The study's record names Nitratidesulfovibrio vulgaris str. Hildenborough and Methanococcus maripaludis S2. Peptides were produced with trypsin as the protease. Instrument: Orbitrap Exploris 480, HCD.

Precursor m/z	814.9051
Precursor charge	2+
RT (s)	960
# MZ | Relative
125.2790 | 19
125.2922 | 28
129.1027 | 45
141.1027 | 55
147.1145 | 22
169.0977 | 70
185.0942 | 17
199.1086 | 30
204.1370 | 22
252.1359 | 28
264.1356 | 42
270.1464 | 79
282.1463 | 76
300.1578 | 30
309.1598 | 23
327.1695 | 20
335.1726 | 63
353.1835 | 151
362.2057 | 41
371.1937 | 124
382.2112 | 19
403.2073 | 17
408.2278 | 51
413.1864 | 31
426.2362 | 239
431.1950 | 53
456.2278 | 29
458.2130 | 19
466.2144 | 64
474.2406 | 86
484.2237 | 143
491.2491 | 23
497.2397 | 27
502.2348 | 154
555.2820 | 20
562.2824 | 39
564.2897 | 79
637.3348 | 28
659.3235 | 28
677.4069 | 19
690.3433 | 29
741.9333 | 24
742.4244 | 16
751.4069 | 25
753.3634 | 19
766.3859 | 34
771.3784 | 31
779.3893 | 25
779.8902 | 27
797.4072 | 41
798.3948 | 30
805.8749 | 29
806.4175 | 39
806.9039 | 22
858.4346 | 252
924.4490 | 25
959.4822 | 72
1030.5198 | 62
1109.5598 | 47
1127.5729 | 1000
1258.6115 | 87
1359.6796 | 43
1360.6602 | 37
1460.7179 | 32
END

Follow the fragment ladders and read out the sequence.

At charge 2+, a precursor m/z of 814.9051 gives a neutral mass of 1627.796 Da.

y ladder, read from the C-terminal end, beginning with water plus a proton (19.018):
y1 147.1145: +128.0967 = K
y2 204.1370: +57.0225 = G
y4 362.2057: +158.0687 = possibly A + S, or G + T (order not shown)
y5 491.2491: +129.0434 = E
y6 562.2824: +71.0333 = A
y7 690.3433: +128.0609 = Q
y9 858.4346: +168.0913 = possibly A + P (order not shown)
y10 959.4822: +101.0476 = T
y11 1030.5198: +71.0376 = A
y12 1127.5729: +97.0531 = P
y13 1258.6115: +131.0386 = M
y15 1460.7179: +202.1064 = a mass that would fit T + T
What remains between the final y ion and the whole peptide (MH+)? 168.09 = possibly A + P (order not shown)

For the b series, read from the N-terminus and start from a proton (1.007):
b2 169.0977: +168.0904 = possibly A + P (order not shown)
b3 270.1464: +101.0487 = T
b4 371.1937: +101.0473 = T
b5 502.2348: +131.0411 = M
b ion 771.3784: +269.1436 = unidentified residues

The steps fix [168.0904]TTMPAT[168.0913]QAE[158.0687]GK, where a mass stands for residues that they leave open.

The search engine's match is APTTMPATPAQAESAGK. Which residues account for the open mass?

168.0904 = AP (calculated 168.090)
168.0913 = PA (calculated 168.090)
158.0687 = SA (calculated 158.069)
Its calculated mass is 1627.788 Da, and the precursor gives 1627.796.

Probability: 0.99
Peak assignments:
129.1027,y1-H2O
141.1027,a2
147.1145,y1
169.0977,b2
199.1086,internal PT
204.1370,y2
252.1359,b3-H2O
270.1464,b3
282.1463,internal PTT-H2O
300.1578,internal PTT
353.1835,b4-H2O
362.2057,y4
371.1937,b4
431.1950,internal PTTM
474.2406,a5
484.2237,b5-H2O
491.2491,y5
497.2397,internal PAQAE
502.2348,b5
555.2820,y12-H2O^2+
562.2824,y6
564.2897,y12^2+
690.3433,y7
753.3634,b8-H2O
771.3784,b8
779.3893,y16^2+
779.8902,y16^2+ isotope
858.4346,y9
959.4822,y10
1030.5198,y11
1109.5598,y12-H2O
1127.5729,y12
1258.6115,y13
1359.6796,y14
1460.7179,y15